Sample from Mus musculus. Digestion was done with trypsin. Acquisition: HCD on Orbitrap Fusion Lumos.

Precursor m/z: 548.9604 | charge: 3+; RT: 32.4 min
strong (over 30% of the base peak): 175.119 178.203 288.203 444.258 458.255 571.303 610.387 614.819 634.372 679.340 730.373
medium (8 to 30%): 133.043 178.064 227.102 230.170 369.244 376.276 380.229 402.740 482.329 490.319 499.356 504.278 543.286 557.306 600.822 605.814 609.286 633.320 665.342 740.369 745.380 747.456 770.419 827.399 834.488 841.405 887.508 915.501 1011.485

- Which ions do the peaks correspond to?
  y1 = 175.119; y2 = 288.203; y4 = 504.278; y5 = 633.320; y6 = 730.373; b2 = 499.356; b5 = 915.501; b5++ = 458.255; b7++ = 571.303; b8++ = 614.819; b9++ = 679.340; y7-NH3 = 841.405; b2-NH3 = 482.329; b3-NH3 = 610.387; b4-NH3 = 770.419; b8-H2O++ = 605.814; a5 = 887.508; precursor-NH3+++ = 543.286; internal PE = 227.102; C(cam) immonium = 133.043; tag ion = 230.170

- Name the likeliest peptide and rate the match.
  [TMT6plex]-RLQC[Carbamidomethyl]QPESELR
Conf.: 0.99
Other contenders: none

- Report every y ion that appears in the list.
  y1, y2, y4, y5 and y6.

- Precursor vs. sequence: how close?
  Computed m/z 548.9612, giving -1.4 ppm error.